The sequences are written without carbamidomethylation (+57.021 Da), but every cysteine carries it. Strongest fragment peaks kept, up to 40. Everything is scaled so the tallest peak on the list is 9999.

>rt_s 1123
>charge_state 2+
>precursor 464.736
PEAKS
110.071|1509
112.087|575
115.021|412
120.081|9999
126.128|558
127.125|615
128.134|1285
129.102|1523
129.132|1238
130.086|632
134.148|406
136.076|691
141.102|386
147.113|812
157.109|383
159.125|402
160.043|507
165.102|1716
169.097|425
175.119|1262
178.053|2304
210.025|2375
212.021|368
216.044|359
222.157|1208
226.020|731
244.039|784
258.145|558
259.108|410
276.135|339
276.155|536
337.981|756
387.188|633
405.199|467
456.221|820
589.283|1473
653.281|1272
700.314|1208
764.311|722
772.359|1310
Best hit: RPYSYSR
Reliability: 0.65
Runners-up: RTHQEEK as its M+1 isotope (0.15)
The evidence is split between these peptides.
Peak labels for the leading candidate:
y6	772.359
y1	175.119
precursor-NH3²⁺	456.221
Imm-Y	136.076
Imm-R-NH3	112.087
y1-H2O	157.109

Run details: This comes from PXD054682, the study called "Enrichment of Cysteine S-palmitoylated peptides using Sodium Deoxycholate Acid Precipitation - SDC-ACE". Species in the dataset: Acyrthosiphon pisum and Mus musculus. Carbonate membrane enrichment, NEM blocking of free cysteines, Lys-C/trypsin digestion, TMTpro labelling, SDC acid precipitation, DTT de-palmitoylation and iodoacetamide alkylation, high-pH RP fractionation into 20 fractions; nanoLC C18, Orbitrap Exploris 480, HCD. Sample conditions: material: tissue membrane protein fraction (pooled TMT mix of six tissues); tmt channels: kidney, heart, brain, liver, brown adipose tissue, white adipose tissue (2 replicates each), tissue mixture; extract: SDC-ACE enriched de-palmitoylated peptides; method: TMTpro labelling, high pH RP fractionation, Orbitrap Exploris 480, HCD; fraction: high pH fraction 03. enzyme=trypsin. Fragmentation | HCD.